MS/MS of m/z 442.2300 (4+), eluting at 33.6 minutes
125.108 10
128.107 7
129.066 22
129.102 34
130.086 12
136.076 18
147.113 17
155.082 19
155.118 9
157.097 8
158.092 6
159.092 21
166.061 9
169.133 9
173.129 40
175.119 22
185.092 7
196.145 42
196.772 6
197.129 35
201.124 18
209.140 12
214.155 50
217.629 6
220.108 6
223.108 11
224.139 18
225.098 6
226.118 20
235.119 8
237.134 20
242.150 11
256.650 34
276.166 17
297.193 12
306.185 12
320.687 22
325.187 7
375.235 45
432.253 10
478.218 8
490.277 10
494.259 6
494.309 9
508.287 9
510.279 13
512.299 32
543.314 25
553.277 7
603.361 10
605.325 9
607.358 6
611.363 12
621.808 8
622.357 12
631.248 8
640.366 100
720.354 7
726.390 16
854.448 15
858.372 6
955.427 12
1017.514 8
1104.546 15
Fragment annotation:
- 175.12: y1 +R
- 276.17: y2 +T
- 375.24: y3 +V
- 512.30: y4 +H
- 256.65: y4(2+)
- 611.36: y5 +V
- 306.19: y5(2+)
- 726.39: y6 +D
- 854.45: y7 +Q
- 1017.51: y8 +Y
- 1104.55: y9 +S
- 201.12: b2 +LS
- 158.09: y1-NH3
- 173.13: a2
- 226.12: internal PGA
- 325.19: internal PGAV
- 136.08: imm. Y
Peptide candidates: {"LSPGAVHSYQDVHVTR": "very high, 99%"}
PTMs: none
Mass error: +0.1 ppm
Share of listed intensity explained: 32%
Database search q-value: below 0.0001
Protein match: Ubiquinol-cytochrome c reductase core protein 2b (uqcrc2b, A0A8C4GX92)
Location: 33-48
Taxon: Dicentrarchus labrax

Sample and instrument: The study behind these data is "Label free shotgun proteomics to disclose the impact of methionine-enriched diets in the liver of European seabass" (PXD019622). Material from Dicentrarchus labrax was analysed. Liver protein extracted in urea/thiourea/CHAPS, 2-D cleanup, SP3 preparation, Trypsin/LysC digestion; nanoLC on 50 cm C18 EASY-Spray column coupled to Q Exactive, positive DDA top-10 HCD; TOP3 precursor-intensity label-free quantification. Sample details: material: liver; time: 85 days of feeding. Digest: trypsin. The peptides were measured on Q Exactive.